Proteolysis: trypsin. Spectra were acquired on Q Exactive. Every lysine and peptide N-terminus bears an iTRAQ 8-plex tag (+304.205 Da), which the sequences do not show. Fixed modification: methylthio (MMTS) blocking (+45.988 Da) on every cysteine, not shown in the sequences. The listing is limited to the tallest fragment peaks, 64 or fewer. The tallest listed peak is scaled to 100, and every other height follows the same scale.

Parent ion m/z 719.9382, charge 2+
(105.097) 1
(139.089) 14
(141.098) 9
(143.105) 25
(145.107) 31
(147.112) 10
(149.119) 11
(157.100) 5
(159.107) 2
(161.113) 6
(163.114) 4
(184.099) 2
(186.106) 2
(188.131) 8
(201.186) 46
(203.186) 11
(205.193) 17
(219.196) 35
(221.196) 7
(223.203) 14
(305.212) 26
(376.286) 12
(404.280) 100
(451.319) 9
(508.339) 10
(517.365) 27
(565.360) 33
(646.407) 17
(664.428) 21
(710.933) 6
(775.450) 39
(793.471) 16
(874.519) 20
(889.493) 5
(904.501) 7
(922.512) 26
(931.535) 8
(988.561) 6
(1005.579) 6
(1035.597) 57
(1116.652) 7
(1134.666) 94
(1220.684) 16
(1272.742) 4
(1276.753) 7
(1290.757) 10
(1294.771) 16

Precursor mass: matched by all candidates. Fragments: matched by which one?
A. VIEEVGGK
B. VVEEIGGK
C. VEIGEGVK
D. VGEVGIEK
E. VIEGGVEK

Candidate A: VIEEVGGK.

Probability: 99%
Assignments: whole tag = 305.21 | a1 = 376.29 | b1 = 404.28 | y1 = 451.32 | y2 = 508.34 | b2 = 517.37 | y3 = 565.36 | b3 = 646.41 | y4 = 664.43 | parent-18(2+) = 710.93 | b4 = 775.45 | y5 = 793.47 | b5 = 874.52 | y6-18 = 904.50 | y6 = 922.51 | b6 = 931.54 | b7 = 988.56 | y7 = 1035.60